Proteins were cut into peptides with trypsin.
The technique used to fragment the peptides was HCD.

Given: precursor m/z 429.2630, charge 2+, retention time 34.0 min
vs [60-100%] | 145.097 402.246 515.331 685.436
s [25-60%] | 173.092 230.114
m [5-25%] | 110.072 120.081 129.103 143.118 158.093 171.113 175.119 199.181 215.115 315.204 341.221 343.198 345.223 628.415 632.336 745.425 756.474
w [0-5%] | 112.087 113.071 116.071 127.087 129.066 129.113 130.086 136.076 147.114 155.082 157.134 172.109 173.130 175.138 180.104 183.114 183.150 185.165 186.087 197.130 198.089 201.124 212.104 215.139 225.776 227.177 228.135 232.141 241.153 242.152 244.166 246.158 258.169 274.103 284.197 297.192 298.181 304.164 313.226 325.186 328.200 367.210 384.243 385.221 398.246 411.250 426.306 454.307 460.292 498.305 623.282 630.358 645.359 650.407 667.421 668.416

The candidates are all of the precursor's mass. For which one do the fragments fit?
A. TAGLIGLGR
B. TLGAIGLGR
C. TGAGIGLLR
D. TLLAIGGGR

The answer is A. Number of matched b and y ions: 12 for A, 9 for B, 4 for C and 4 for D.

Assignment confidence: very high
Fragment assignments: 112.087 -> immonium R-NH3 | 129.066 -> int(AG) | 129.113 -> immonium R | 143.118 -> int(GL-CO) | 145.097 -> a2 | 155.082 -> b2-H2O | 158.093 -> y1-NH3 | 171.113 -> int(GL) | 173.092 -> b2 | 175.119 -> y1 | 199.181 -> int(LI-CO) | 212.104 -> b3-H2O | 215.115 -> y2-NH3 | 227.177 -> int(LI) | 228.135 -> int(GLG) | 230.114 -> b3 | 232.141 -> y2 | 242.152 -> int(AGL) | 258.169 -> y5^2 | 284.197 -> int(GLI) | 315.204 -> a4 | 325.186 -> b4-H2O | 328.200 -> y3-NH3 | 341.221 -> int(GLIG) | 343.198 -> b4 | 345.223 -> y3 | 385.221 -> y4-NH3 | 402.246 -> y4 | 498.305 -> y5-NH3 | 515.331 -> y5 | 628.415 -> y6 | 668.416 -> y7-NH3 | 685.436 -> y7 | 756.474 -> y8